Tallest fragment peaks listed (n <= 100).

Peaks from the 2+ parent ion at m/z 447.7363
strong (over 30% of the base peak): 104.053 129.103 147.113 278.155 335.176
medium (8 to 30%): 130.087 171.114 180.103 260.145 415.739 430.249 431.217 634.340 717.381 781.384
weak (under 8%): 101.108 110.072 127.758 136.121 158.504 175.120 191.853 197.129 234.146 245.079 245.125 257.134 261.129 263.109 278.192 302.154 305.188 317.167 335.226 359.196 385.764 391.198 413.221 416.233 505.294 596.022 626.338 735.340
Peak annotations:
101.108  immonium K
104.053  immonium M
129.103  y(1)-H2O+
130.087  y(1)-NH3+
147.113  y(1)+
197.129  b(2)-CH4SO+
234.146  y(2)+
261.129  b(2)+
305.188  y(3)+
359.196  y(7)-CH4SO++
391.198  y(7)++
415.739  prec-CH4SO++
505.294  y(5)+
634.340  y(6)+
717.381  y(7)-CH4SO+
781.384  y(7)+
What it could be: {"LM[Oxidation]ETVASK": "99%"}
PTMs: oxidation on M2; Chemical formula: C37H67N9O14S; Theoretical neutral mass: 893.4528 Da; Precursor error: +5.8 ppm; Intensity explained: 48%; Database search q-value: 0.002; From protein: Vitamin B12-dependent ribonucleotide reductase (DVU_3379, Q725P5); Protein positions: 517-524

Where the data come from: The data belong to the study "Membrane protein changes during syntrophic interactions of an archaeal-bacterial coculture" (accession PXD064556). Organisms in this study: Nitratidesulfovibrio vulgaris str. Hildenborough and Methanococcus maripaludis S2. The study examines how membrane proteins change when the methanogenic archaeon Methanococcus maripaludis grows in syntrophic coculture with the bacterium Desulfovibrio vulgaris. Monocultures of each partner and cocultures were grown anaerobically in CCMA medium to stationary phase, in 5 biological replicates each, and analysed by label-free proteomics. The sample: material: whole cells; medium: CCMA medium, anaerobic, 37 °C; time: stationary phase. Peptides were produced with trypsin as the protease. These are HCD spectra acquired on Orbitrap Exploris 480.